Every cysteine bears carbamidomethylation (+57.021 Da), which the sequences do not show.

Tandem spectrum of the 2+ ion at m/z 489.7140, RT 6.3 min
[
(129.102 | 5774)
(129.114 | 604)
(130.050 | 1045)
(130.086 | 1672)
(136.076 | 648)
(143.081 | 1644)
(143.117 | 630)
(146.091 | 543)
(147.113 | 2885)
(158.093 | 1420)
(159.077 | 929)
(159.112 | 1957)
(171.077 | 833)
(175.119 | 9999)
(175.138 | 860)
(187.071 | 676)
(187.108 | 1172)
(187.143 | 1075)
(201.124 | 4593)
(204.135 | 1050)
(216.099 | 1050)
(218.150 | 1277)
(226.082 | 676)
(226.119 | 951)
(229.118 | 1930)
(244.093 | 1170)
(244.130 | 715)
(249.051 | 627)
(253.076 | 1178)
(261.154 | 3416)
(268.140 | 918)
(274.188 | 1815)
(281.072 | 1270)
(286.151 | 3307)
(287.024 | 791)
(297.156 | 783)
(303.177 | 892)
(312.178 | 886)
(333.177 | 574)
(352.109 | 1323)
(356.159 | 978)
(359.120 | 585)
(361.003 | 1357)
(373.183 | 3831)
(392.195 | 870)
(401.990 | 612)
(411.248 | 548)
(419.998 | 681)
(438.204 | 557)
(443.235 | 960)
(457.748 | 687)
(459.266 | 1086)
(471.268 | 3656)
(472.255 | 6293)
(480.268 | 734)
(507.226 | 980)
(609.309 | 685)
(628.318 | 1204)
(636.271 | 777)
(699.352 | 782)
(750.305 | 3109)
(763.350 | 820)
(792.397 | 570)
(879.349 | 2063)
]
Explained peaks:
147.113 → y1 +K
261.154 → y2 +N
392.195 → y3 +M
507.226 → y4 +D
636.271 → y5 +E
750.305 → y6 +N
879.349 → y7 +E
229.118 → b2 +VE
129.102 → y1-H2O
130.086 → y1-NH3
244.130 → y2-NH3
201.124 → a2
359.120 → int(NED)
ID: VENEDMNK
Confidence in the match: 99%
Also possible: none close
Mass error: +1.1 ppm
Bonds covered: 7 of 7
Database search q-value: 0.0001
Organism: Homo sapiens
Stretches of unproven order: none

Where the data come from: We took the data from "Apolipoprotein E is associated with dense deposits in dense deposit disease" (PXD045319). The biological source of the sample is Homo sapiens. Recorded for this sample: material: laser-microdissected glomeruli (FFPE kidney biopsy). The digest was prepared with trypsin.